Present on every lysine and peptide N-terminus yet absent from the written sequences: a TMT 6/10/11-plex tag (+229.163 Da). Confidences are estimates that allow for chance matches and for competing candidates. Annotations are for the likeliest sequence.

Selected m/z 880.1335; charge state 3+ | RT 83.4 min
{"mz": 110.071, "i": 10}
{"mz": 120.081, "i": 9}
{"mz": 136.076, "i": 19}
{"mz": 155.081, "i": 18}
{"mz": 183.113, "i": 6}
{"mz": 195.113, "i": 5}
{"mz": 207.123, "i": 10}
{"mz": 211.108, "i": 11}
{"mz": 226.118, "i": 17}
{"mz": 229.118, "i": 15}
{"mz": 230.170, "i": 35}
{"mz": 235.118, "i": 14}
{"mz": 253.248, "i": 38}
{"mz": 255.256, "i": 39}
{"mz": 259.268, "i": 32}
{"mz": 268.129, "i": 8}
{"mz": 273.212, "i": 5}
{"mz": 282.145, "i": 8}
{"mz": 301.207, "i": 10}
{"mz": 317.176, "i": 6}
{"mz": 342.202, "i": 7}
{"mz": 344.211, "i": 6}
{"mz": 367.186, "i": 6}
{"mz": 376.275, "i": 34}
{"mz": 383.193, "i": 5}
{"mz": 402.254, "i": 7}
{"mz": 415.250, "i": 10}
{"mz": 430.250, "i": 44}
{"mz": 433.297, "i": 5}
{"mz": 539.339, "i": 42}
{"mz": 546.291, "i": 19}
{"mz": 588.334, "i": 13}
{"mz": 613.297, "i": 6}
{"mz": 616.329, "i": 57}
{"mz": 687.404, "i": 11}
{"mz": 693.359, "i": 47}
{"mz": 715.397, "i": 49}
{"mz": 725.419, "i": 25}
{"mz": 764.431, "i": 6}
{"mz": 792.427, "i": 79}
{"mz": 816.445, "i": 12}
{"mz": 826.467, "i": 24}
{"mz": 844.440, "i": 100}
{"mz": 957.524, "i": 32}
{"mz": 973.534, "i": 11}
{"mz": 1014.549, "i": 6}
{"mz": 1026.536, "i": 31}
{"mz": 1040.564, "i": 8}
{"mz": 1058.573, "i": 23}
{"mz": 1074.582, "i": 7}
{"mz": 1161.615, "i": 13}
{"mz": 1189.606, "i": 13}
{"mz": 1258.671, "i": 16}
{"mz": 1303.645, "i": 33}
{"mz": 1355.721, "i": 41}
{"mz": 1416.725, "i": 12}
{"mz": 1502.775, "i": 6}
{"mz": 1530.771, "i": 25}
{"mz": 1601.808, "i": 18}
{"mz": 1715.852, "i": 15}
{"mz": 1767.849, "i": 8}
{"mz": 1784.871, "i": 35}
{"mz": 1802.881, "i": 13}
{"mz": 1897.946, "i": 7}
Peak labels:
120.081,immonium F
136.076,immonium Y
155.081,internal PG
195.113,internal PP
211.108,internal VE-H2O
226.118,internal PGA
229.118,internal VE
230.170,whole tag
273.212,a1
282.145,internal PPS
301.207,b1
342.202,internal VEL
376.275,y1
383.193,internal PPST
402.254,a2
430.250,b2
539.339,y2
588.334,a3
616.329,b3
687.404,a4
715.397,b4
725.419,y3
816.445,a5
826.467,y4
844.440,b5
957.524,b6
973.534,y5
1040.564,b7-H2O
1058.573,b7
1074.582,y6
1161.615,y7
1258.671,y8
1355.721,y9
Candidates:
* AEWVELTPGAPPSTFTWYK (confidence 0.99)
Molecular formula: C121[13C]8H186N24[15N]2O33
Theoretical neutral mass: 2637.3885 Da
Bond coverage: 16 of 18
Protein match: Beta-galactosidase (KIW84_071897, A0A9D4VLY0)
Protein's organism: Pisum sativum
Precursor neutral mass: 2637.379 Da

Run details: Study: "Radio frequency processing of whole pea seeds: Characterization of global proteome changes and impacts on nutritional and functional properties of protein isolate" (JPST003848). Taxonomy: Lathyrus oleraceus subsp. oleraceus. Conditions of this sample: material: seed protein isolate. Proteolysis was carried out with trypsin. What were the spectra measured on? Q Exactive.